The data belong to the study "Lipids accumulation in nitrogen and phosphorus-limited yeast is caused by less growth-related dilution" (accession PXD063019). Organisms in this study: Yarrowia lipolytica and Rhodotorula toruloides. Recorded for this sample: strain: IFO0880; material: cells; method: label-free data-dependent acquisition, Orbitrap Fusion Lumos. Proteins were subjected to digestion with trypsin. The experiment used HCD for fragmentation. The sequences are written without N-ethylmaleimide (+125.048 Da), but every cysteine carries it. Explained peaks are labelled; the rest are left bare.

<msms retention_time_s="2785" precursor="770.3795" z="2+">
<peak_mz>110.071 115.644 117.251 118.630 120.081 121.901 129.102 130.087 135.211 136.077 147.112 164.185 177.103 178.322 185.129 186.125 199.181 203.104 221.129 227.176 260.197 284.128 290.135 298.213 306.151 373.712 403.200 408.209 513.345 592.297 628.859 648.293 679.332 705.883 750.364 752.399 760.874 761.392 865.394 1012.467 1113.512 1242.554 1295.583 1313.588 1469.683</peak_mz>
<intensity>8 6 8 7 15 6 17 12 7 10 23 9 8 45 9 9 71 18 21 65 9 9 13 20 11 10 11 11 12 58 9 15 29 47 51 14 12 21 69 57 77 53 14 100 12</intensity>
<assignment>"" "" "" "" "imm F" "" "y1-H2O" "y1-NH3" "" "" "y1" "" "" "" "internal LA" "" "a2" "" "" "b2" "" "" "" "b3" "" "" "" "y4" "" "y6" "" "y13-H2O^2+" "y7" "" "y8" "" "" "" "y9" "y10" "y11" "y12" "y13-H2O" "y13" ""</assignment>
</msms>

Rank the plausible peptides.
{"ILAETFDASPSSSSK": "99%"}

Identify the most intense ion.
m/z 1313.588 is assigned as y13, that is, the last 13 residues (AETFDASPSSSSK), charge 1+.

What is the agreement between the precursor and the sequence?
Expected m/z 770.3805; deviation -1.3 ppm.

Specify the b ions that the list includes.
b2 and b3.